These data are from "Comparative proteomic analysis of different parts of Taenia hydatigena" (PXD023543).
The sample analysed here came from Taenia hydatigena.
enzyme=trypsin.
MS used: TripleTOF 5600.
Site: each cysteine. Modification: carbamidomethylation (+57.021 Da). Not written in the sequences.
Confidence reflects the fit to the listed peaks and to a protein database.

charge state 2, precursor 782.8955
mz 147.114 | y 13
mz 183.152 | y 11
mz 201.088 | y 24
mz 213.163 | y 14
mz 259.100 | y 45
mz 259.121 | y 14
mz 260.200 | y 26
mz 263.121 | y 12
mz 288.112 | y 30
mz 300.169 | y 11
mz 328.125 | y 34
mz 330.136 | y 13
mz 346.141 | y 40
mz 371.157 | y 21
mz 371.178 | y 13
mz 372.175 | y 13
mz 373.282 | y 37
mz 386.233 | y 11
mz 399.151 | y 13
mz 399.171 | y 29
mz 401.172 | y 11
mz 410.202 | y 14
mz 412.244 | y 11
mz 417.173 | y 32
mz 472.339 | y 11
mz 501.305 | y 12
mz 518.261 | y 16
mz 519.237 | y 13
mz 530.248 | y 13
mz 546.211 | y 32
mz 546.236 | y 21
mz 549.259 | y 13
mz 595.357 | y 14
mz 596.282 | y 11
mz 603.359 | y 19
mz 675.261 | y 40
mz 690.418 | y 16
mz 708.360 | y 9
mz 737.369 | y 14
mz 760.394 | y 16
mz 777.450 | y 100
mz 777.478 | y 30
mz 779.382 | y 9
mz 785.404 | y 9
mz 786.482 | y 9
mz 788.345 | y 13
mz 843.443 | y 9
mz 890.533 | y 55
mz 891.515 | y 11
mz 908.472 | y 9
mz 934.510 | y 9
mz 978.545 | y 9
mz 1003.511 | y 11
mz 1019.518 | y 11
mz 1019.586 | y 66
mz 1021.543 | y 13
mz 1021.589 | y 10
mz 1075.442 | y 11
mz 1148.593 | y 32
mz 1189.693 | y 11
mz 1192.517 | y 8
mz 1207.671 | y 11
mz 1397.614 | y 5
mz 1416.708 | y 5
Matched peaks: 147.114 (y1), 260.200 (y2), 373.282 (y3), 690.418 (y6), 777.450 (y7), 890.533 (y8), 1019.586 (y9), 346.141 (b3), 417.173 (b4), 546.211 (b5), 675.261 (b6), 788.345 (b7), 1192.517 (b11), 328.125 (b3-18), 399.171 (b4-18), 1075.442 (b10-18), 201.088 (internal AE), 372.175 (internal EEI)
Suggested sequence: [-17.0265]-QFSAEEISSMVLLK
P(correct): 99%
Modifications: cyclisation to pyroglutamate on the N-terminus
Molecular formula: C70H113N15O23S
Calculated monoisotopic mass: 1563.7854 Da
Mass error: -5.7 ppm
Intensity explained: 48%
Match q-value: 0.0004
Neutral mass: 1563.776 Da